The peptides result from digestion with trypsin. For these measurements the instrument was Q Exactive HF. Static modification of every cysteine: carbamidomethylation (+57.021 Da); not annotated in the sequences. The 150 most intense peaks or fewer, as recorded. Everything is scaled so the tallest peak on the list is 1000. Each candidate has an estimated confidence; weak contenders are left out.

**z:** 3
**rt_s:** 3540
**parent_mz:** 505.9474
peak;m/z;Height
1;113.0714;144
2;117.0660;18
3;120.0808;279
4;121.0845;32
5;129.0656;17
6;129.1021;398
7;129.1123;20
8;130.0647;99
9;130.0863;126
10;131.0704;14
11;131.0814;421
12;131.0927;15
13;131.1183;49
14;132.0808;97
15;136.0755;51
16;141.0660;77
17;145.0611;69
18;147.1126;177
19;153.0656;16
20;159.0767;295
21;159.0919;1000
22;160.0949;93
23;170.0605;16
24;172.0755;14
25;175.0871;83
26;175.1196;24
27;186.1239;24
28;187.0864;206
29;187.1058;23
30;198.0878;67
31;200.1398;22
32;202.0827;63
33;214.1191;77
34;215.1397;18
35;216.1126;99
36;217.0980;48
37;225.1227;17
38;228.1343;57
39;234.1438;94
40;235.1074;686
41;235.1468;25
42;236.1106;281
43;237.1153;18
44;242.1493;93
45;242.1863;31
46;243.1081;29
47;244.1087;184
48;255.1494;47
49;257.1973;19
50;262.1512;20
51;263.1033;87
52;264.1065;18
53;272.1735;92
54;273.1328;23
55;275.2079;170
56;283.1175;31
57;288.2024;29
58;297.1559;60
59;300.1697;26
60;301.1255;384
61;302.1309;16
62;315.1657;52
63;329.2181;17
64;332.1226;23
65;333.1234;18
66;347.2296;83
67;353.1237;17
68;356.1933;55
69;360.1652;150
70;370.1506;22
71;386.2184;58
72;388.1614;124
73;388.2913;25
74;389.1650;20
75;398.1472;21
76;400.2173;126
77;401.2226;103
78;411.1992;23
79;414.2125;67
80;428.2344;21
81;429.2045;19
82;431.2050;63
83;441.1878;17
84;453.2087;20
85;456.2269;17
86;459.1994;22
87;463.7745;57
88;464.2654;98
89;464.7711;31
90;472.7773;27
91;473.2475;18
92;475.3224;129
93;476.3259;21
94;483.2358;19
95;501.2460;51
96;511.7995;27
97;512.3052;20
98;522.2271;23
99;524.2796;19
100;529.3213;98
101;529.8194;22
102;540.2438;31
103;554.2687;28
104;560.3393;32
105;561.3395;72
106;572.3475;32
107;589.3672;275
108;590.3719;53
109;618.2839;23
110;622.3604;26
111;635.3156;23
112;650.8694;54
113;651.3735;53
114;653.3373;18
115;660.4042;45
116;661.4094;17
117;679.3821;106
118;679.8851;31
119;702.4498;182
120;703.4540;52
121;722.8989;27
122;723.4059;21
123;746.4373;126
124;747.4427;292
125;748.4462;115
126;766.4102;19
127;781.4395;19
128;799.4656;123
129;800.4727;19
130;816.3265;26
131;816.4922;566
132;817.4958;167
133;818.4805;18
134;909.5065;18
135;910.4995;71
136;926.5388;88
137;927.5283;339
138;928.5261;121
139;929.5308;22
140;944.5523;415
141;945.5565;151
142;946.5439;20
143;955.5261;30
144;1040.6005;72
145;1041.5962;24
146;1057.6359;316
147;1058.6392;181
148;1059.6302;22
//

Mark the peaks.
147.11 -> y1; 275.21 -> y2; 388.29 -> y3; 475.32 -> y4; 589.37 -> y5; 702.45 -> y6; 816.49 -> y7; 944.55 -> y8; 472.78 -> y8^2; 1057.64 -> y9; 529.32 -> y9^2; 622.36 -> y10^2; 650.87 -> y11^2; 679.38 -> y12^2; 722.90 -> y13^2; 159.08 -> b2; 459.20 -> b5; 129.10 -> y1-H2O; 130.09 -> y1-NH3; 257.20 -> y2-H2O; 799.47 -> y7-NH3; 926.54 -> y8-H2O; 927.53 -> y8-NH3; 463.77 -> y8-H2O^2; 464.27 -> y8-NH3^2; 1040.60 -> y9-NH3; 141.07 -> b2-H2O; 198.09 -> b3-H2O; 441.19 -> b5-H2O; 554.27 -> b6-H2O; 131.08 -> a2; 431.21 -> a5; 117.07 -> internal SG-CO; 145.06 -> internal SG; 200.14 -> internal NL-CO; 202.08 -> internal NS; 216.11 -> internal GW-CO; 228.13 -> internal NL; 242.15 -> internal LQ; 242.19 -> internal LK; 243.11 -> internal QN; 244.11 -> internal GW; 272.17 -> internal WL-CO; 297.16 -> internal LNS-H2O; 300.17 -> internal WL; 315.17 -> internal LNS; 329.22 -> internal SLK; 356.19 -> internal LQN; 388.16 -> internal SGGW; 414.21 -> internal GGWL; 159.09 -> imm. W; 160.09 -> imm. W M+1; 389.17 -> internal SGGW M+1; 464.77 -> y8-NH3^2 M+1; 476.33 -> y4 M+1; 529.82 -> y9^2 M+1; 590.37 -> y5 M+1; 651.37 -> y11^2 M+1; 679.89 -> y12^2 M+1; 703.45 -> y6 M+1; 723.41 -> y13^2 M+1; 800.47 -> y7-NH3 M+1; 817.50 -> y7 M+1; 928.53 -> y8-NH3 M+1; 929.53 -> y8-NH3 M+2; 945.56 -> y8 M+1; 1041.60 -> y9-NH3 M+1; 1058.64 -> y9 M+1

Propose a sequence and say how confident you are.
ASGGWLQNLNSLKK
Confidence: high, 99%

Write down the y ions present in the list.
y1, y2, y3, y4, y5, y6, y7, y8, y9, y10, y11, y12 and y13.

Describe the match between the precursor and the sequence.
The deviation from the calculated m/z of 505.9475 is -0.1 ppm.

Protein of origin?
Formate acetyltransferase (pfl, Q59934), residues 651 to 664.

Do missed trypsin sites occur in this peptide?
Yes; the enzyme missed 1, after K13.